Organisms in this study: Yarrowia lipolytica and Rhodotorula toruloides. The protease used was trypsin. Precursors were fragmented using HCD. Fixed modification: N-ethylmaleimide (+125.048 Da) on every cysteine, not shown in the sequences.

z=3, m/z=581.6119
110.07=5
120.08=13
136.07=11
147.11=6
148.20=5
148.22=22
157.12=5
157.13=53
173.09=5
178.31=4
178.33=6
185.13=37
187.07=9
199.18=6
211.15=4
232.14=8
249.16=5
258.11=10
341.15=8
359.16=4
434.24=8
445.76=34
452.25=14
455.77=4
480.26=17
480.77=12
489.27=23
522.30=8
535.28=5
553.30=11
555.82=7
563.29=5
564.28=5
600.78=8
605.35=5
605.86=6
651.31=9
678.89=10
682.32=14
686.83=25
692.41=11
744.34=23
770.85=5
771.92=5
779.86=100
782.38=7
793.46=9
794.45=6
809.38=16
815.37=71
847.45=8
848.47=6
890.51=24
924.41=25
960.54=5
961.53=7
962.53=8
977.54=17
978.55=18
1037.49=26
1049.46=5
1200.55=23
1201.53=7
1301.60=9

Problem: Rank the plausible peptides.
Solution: LAADATYLDCFRMK [0.99]

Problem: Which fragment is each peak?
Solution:
- y1, 147.11
- y5, 809.38
- y6, 924.41
- y7, 1037.49
- y8, 1200.55
- y8^2, 600.78
- y9, 1301.60
- y9^2, 651.31
- y10^2, 686.83
- y11^2, 744.34
- y12^2, 779.86
- y13^2, 815.37
- b2, 185.13
- y12-H2O^2, 770.85
- a2, 157.13
- int(AT), 173.09
- int(AD), 187.07
- int(AAD), 258.11
- int(ADAT), 359.16
- immonium F, 120.08
- immonium Y, 136.07

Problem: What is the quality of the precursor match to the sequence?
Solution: The error is -1.7 ppm relative to the theoretical m/z of 581.6129.